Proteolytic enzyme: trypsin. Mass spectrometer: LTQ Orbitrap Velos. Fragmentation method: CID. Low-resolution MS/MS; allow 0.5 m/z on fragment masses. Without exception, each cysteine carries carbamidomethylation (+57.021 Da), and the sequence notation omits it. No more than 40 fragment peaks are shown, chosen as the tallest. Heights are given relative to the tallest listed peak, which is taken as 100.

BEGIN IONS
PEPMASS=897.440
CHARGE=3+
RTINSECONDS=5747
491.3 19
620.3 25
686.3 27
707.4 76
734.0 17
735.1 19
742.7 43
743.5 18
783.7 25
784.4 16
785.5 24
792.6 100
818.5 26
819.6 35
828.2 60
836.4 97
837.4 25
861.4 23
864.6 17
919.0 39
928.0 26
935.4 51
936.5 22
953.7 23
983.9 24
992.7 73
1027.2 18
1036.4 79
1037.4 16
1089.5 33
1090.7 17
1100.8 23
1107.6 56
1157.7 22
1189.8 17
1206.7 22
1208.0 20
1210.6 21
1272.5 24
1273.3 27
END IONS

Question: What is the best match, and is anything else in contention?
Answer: SHDFLNAPAATM[+15.9949]VLVATVESENTEK
Match confidence: 0.98

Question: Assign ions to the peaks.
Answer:
ion	m/z
y4+	491.3
y5+	620.3
b13++	686.3
y6+	707.4
b14-H2O++	734.0
b14++	742.7
y14++ or b15-H2O++	783.7
b7+	785.5
b15++	792.6
b16++	828.2
y7+	836.4
y7+ 13C	837.4
b18-H2O++	919.0
b18++	928.0
y8+	935.4
y18++	953.7
b19++	992.7
b20-H2O++	1027.2
y9+ or b20++	1036.4
y10-H2O+	1089.5
y10-H2O+ 13C	1090.7
b21++	1100.8
y10+	1107.6
b22++	1157.7
y11+	1206.7
b23++	1208.0
b12+ or b24++	1272.5

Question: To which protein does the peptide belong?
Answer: Lppt protein (mhp384, Q600S0, Mesomycoplasma hyopneumoniae), residues 838 to 862.

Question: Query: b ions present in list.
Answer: b7, b13, b14, b15, b16, b18, b19, b21, b22 and b23.

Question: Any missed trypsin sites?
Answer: No site was missed.